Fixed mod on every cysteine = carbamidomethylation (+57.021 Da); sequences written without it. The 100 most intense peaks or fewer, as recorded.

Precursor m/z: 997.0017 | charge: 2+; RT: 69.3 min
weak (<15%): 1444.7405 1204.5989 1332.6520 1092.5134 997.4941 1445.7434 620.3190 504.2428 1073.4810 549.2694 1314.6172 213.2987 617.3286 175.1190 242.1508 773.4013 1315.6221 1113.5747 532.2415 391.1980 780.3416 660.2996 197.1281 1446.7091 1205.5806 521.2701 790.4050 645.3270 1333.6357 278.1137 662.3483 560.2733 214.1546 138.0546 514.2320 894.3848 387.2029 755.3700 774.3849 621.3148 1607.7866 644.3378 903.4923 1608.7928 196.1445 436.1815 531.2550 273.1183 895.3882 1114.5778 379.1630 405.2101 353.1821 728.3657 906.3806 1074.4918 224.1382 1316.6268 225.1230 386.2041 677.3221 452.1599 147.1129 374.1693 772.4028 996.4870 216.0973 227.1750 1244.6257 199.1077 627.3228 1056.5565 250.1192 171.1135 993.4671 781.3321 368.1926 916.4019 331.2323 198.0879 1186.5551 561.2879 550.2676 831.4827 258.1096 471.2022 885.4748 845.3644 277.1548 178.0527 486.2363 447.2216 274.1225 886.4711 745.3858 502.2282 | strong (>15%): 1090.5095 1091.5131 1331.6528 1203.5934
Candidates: {"LGTNYLQIPVNCPYNAR": "very high"}
Modifications: only the fixed ones
Chemical formula: C88H137N25O26S
Calculated monoisotopic mass: 1991.9887 Da
Error: +0.1 ppm
Bonds covered: 11 of 16
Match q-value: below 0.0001
Organism: Dreissena polymorpha
Observed mass: 1991.989 Da
Residues the ladder does not order: L1-G2, T3-N4, P13-A16
Peak annotations: y1 at 175.1190, y5 at 620.3190, y6 at 780.3416, y7 at 894.3848, y8 at 993.4671, y9 at 1090.5095, y10 at 1203.5934, y11 at 1331.6528, y12 at 1444.7405, y13 at 1607.7866, b2 at 171.1135, b4 at 386.2041, b5 at 549.2694, b6 at 662.3483, b7 at 790.4050, b8 at 903.4923, y9-NH3 at 1073.4810, y10-NH3 at 1186.5551, y11-NH3 at 1314.6172, b4-H2O at 368.1926, b5-H2O at 531.2550, b5-NH3 at 532.2415, b6-H2O at 644.3378, b6-NH3 at 645.3270, b7-H2O at 772.4028, b8-H2O at 885.4748, a5 at 521.2701, internal PV at 197.1281, internal TN-H2O at 198.0879, internal LQ-CO at 214.1546, internal TN at 216.0973, internal LQ at 242.1508, internal NY-CO at 250.1192, internal GTN at 273.1183, internal YL at 277.1548, internal NY at 278.1137, internal TNY at 379.1630, internal NYL at 391.1980, internal YLQ at 405.2101, internal GTNY at 436.1815, internal PVNC at 471.2022, b5 iso1 at 550.2676, b8-H2O iso1 at 886.4711, y7 iso1 at 895.3882, y9-NH3 iso1 at 1074.4918, y9 iso1 at 1091.5131, y9 iso2 at 1092.5134, y10 iso1 at 1204.5989, y11-NH3 iso1 at 1315.6221, y11-NH3 iso2 at 1316.6268, y11 iso1 at 1332.6520, y12 iso1 at 1445.7434, y13 iso1 at 1608.7928

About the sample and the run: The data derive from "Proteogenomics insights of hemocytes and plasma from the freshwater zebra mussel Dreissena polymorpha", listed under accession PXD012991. The specimen is from Dreissena polymorpha. Proteins run briefly into SDS-PAGE, excised as a single band, trypsin digested; peptides analysed by LC-MS/MS on a Q Exactive HF. Protein digestion was performed with trypsin.